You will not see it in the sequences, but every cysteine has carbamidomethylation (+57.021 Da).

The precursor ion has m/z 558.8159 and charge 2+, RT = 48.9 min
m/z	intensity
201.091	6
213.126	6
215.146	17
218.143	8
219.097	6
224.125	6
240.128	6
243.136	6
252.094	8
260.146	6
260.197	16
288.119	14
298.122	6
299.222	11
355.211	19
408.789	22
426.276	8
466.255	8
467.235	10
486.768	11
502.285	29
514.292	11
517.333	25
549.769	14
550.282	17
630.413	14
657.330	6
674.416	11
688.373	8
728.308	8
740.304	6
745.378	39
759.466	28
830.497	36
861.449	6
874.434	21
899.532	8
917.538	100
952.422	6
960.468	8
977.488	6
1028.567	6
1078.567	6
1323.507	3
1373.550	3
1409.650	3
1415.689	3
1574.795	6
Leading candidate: AQSAELGSILK
Confidence: 99%
Modifications: none; Precursor error: -1.2 ppm; Cleavages seen: 7 of 10; Measured neutral mass: 1115.617 Da
Fragment assignments: 917.538 y9, 830.497 y8, 759.466 y7, 517.333 y5, 260.197 y2, 288.119 SAE internal, 630.413 y6, 514.292 y10-H2O^2, 899.532 y9-H2O, 657.330 b7, 1028.567 y10-NH3

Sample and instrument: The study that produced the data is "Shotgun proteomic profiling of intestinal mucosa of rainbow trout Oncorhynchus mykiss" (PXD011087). In terms of species, the sample is from Oncorhynchus mykiss. The protease here was trypsin. MS instrument: TripleTOF 5600.